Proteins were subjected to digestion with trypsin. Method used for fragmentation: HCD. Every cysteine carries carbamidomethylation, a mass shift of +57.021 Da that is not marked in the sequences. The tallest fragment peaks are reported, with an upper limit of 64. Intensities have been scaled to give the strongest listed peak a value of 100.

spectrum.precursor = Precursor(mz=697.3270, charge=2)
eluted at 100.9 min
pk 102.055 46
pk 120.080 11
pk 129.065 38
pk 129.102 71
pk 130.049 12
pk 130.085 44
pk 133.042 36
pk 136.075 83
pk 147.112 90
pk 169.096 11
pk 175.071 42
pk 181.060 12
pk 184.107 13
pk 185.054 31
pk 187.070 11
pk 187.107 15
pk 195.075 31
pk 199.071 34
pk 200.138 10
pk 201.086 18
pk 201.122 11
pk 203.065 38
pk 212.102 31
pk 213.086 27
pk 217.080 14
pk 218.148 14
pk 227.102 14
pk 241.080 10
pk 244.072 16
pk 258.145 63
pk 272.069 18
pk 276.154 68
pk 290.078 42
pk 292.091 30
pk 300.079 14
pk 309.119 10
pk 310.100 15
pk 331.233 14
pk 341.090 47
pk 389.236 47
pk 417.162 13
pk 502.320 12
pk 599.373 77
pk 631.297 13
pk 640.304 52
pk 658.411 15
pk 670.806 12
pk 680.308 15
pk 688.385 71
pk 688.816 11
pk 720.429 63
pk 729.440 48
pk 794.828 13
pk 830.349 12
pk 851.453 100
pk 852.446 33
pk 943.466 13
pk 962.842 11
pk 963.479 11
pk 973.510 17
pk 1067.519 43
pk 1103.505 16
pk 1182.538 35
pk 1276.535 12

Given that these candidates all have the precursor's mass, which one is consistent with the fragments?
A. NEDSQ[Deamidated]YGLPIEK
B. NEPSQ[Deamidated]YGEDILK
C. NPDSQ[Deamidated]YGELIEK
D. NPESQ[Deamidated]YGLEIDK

Choose C, NPDSQ[Deamidated]YGELIEK.

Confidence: 99%
Peak assignments:
102.055  imm E
129.102  y1-H2O
130.085  y1-NH3
136.075  imm Y
147.112  y1
175.071  internal-DS-CO
184.107  a2
185.054  internal-DS-H2O
187.070  internal-GE
195.075  b2-NH3
199.071  internal-SQ[Deamidated]-H2O
203.065  internal-DS
212.102  b2
213.086  internal-PD
217.080  internal-SQ[Deamidated]
258.145  y2-H2O
276.154  y2
309.119  b3-H2O
310.100  b3-NH3
389.236  y3
502.320  y4
631.297  y11-H2O++
640.304  y11++
688.385  y6
688.816  prec-NH3++
851.453  y7
1067.519  y9
1182.538  y10